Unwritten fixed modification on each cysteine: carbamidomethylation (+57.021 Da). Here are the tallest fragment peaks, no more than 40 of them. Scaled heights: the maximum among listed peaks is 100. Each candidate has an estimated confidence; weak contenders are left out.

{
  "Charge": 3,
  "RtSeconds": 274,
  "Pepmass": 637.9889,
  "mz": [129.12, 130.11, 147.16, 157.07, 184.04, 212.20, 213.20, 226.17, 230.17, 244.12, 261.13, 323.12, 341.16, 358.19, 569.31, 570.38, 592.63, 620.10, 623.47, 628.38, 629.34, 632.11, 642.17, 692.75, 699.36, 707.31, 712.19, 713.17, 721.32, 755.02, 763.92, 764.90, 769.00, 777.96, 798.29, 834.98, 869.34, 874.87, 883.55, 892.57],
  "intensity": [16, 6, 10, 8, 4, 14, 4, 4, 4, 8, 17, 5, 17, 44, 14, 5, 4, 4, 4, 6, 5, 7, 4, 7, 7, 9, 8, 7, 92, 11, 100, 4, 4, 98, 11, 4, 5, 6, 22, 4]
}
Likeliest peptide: RPAEDNDRETVTGIPNK
Certainty: 99%
Close rivals: nothing close
Modifications: none
Error: +0.1 ppm
Share of listed intensity explained: 60%
Cleavages seen: 7 of 16
Peak labels:
147.16 y1
261.13 y2
358.19 y3
569.31 b5
798.29 b7
692.75 b12++
721.32 b13++
777.96 b14++
883.55 b16++
244.12 y2-NH3
341.16 y3-NH3
769.00 b14-H2O++
226.17 a2
129.12 a1 or y1-H2O
570.38 b5 isotope

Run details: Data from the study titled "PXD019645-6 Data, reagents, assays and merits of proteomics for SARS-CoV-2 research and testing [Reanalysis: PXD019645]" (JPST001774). The proteins had been digested by trypsin. Tandem mass spectra were obtained on Orbitrap Fusion Lumos. Expect fragment mass errors of up to 0.5 m/z.